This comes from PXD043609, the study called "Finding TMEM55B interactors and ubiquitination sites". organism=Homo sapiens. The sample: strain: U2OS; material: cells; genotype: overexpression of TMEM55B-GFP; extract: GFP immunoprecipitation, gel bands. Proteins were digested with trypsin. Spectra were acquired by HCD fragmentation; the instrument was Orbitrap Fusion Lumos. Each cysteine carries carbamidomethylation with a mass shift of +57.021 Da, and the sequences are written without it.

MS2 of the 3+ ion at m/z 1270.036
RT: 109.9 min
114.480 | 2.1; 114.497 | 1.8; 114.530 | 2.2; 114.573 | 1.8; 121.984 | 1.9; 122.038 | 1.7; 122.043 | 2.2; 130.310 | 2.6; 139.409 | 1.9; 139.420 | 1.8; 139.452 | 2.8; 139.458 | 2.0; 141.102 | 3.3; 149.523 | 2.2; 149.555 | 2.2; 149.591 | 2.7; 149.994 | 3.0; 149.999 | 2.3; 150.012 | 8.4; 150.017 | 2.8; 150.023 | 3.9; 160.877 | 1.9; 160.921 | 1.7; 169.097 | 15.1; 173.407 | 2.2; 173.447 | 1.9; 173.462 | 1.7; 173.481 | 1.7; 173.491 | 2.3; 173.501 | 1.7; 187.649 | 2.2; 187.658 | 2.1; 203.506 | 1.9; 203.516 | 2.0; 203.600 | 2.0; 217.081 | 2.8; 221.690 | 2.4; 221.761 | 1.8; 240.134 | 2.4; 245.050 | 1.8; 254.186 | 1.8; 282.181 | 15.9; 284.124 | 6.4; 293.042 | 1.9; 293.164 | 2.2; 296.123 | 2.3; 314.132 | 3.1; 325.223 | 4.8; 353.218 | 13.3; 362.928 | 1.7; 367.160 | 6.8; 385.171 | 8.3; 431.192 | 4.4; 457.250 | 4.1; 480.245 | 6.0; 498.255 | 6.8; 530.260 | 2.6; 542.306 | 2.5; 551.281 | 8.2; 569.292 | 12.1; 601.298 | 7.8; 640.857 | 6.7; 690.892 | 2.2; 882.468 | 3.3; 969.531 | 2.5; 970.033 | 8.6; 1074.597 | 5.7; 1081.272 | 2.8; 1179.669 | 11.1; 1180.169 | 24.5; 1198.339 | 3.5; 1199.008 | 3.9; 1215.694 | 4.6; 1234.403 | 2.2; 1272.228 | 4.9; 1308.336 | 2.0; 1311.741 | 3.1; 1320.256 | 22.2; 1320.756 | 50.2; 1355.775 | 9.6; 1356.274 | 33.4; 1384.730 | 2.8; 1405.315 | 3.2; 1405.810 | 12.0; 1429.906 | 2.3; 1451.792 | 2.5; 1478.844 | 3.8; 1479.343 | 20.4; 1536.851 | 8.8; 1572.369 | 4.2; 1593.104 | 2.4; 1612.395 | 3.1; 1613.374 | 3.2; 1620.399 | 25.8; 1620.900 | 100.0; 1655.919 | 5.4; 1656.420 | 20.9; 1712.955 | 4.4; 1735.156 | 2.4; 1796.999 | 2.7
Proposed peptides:
#1 SEPALAPADFVAPLAPLPIPSNLFVPTPVSSVRPQGR	probable
PTMs: none; Chemical formula: C176H279N45O49; Bond coverage: 14 of 36; Species: Homo sapiens; Neutral mass: 3807.086 Da; Residues whose order the peaks leave open: S1-E2, P7-D9, P13-A15, P16-L17, P18-I19, P20-V25, P26-R33, P34-R37
Labelled peaks:
* 217.081 = b2
* 240.134 = APA internal
* 282.181 = PAL internal
* 284.124 = PAD internal
* 296.123 = b3-H2O
* 314.132 = b3
* 353.218 = PALA internal
* 367.160 = b4-H2O
* 385.171 = b4
* 431.192 = PADF internal
* 457.250 = y4
* 480.245 = b5-H2O
* 498.255 = b5
* 530.260 = PADFV internal
* 551.281 = b6-H2O
* 569.292 = b6
* 601.298 = PADFVA internal
* 640.857 = y12^2
* 969.531 = y18^2
* 1074.597 = y20^2
* 1179.669 = y22^2
* 1180.169 = y22^2 M+1
* 1311.741 = y25-NH3^2
* 1320.256 = y25^2
* 1320.756 = y25^2 M+1
* 1355.775 = y26^2
* 1405.315 = y27^2
* 1478.844 = y28^2
* 1620.399 = y31^2
* 1655.919 = y32^2